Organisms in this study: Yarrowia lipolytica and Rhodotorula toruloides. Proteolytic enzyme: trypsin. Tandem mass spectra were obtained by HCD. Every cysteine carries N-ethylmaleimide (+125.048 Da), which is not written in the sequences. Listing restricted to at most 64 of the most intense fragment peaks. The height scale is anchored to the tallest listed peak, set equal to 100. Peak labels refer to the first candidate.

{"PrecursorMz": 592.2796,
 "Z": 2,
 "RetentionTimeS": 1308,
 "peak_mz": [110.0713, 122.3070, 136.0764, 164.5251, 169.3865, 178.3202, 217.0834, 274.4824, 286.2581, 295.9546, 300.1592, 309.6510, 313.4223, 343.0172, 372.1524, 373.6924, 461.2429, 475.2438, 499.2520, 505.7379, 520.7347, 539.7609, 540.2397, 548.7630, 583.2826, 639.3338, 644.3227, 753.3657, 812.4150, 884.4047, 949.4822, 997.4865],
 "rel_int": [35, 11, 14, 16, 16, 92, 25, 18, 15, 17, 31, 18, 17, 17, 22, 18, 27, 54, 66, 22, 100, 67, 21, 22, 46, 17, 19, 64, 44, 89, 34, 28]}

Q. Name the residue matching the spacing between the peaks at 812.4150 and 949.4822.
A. Gap: 137.0672 | Match: histidine (H) | Residue mass: 137.0589

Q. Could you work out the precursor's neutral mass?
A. In daltons, 1182.545, from (m/z − 1.00728) × 2.

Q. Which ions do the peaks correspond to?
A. 110.0713 is Imm-H | 217.0834 is y2-H2O | 300.1592 is b3 | 372.1524 is y3 | 475.2438 is b9(2+) | 499.2520 is y9(2+) | 539.7609 is b10(2+) | 540.2397 is y5 | 583.2826 is precursor-H2O(2+) | 644.3227 is b6 | 753.3657 is y7 | 812.4150 is b8 | 884.4047 is y8 | 949.4822 is b9 | 997.4865 is y9

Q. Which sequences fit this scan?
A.
1. ADLMGRPAHES (prob. 0.99)